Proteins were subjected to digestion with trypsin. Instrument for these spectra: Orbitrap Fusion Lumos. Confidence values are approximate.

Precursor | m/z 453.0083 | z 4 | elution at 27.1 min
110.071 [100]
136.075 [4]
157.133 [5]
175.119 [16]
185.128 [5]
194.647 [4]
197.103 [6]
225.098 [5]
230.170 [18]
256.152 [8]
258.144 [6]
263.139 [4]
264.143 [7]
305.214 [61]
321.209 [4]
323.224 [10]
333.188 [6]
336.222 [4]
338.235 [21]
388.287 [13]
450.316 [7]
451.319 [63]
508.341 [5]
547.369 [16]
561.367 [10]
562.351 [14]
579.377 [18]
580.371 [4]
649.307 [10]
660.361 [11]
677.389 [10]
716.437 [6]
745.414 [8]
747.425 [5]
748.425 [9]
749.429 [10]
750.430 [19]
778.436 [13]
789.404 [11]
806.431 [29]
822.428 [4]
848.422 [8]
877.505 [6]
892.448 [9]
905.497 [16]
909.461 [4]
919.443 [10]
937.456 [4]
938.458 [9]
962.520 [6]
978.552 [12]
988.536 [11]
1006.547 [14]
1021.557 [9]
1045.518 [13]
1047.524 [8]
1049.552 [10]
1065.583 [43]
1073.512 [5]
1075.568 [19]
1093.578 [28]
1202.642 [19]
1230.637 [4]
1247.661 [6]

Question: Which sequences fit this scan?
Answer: [TMTpro]-TRDEVTSHQK[TMTpro] (prob. 0.99)

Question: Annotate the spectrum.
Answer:
110.07 → immonium H
197.10 → int. SH-28
225.10 → int. SH
305.21 → cleaved tag
451.32 → y1
561.37 → y2-18
562.35 → y2-17
579.38 → y2
660.36 → b3-17
677.39 → b3
716.44 → y3
778.44 → a4
789.40 → b4-17
806.43 → b4
877.51 → a5
905.50 → b5
978.55 → a6
988.54 → b6-18
1006.55 → b6
1065.58 → a7
1075.57 → b7-18
1093.58 → b7
1202.64 → a8
1230.64 → b8
1247.66 → y8